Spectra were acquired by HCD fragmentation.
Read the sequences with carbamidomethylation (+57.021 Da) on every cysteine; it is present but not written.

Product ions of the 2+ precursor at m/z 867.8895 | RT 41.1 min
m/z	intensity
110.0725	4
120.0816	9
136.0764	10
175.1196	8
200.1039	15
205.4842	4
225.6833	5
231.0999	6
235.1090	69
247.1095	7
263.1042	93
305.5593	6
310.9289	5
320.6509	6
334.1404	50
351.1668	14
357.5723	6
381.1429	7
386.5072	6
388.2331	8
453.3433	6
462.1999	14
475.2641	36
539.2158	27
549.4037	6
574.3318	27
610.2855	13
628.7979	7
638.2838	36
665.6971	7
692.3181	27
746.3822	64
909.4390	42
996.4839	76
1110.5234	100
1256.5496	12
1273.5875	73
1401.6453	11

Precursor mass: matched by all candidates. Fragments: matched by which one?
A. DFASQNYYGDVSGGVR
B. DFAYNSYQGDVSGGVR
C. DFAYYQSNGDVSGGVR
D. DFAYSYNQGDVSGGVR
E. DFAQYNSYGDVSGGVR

Candidate E. Series b and y, matched ions: 9 for A, 8 for B, 8 for C, 8 for D and 13 for E.

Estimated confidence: confident
Identified fragments: 175.1196 is y1 +R | 388.2331 is y4 +GGV | 475.2641 is y5 +S | 574.3318 is y6 +V | 746.3822 is y8 +GD | 909.4390 is y9 +Y | 996.4839 is y10 +S | 1110.5234 is y11 +N | 1273.5875 is y12 +Y | 1401.6453 is y13 +Q | 263.1042 is b2 +DF | 334.1404 is b3 +A | 462.1999 is b4 +Q | 1256.5496 is y12-NH3 | 692.3181 is y13-H2O^2 | 235.1090 is a2 | 200.1039 is internal-AQ | 120.0816 is F immonium | 136.0764 is Y immonium